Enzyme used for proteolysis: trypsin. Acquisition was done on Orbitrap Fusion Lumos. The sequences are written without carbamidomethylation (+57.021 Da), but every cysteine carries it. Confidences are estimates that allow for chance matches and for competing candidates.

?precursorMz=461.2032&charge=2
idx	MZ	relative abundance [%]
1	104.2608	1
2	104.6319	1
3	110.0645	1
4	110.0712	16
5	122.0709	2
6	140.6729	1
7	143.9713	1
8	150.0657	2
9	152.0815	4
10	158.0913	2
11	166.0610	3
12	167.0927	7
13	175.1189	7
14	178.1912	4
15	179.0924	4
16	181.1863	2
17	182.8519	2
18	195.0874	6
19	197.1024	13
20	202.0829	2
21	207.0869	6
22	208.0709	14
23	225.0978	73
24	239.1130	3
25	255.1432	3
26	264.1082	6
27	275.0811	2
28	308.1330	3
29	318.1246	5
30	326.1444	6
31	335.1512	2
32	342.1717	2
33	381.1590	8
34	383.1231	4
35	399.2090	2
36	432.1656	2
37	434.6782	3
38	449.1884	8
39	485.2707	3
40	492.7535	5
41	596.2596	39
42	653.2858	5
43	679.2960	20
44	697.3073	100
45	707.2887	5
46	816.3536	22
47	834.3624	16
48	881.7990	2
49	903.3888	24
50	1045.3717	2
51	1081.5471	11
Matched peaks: 175.1189 (y1+ +R) | 335.1512 (y2+ +C) | 449.1884 (y3+ +N) | 596.2596 (y4+ +F) | 697.3073 (y5+ +T) | 834.3624 (y6+ +H) | 225.0978 (b2+ +SH) | 326.1444 (b3+ +T) | 158.0913 (y1-NH3+) | 318.1246 (y2-NH3+) | 432.1656 (y3-NH3+) | 679.2960 (y5-H2O+) | 816.3536 (y6-H2O+) | 207.0869 (b2-H2O+) | 308.1330 (b3-H2O+) | 197.1024 (a2+) | 239.1130 (internal HT) | 275.0811 (internal NC) | 110.0712 (Imm-H)
Sequence: SHTFNCR, probability 99%
Modifications: only the fixed ones | Chemical formula: C37H56N14O12S | Monoisotopic mass: 920.3923 Da | Intensity explained: 71% | Stretches of unproven order: none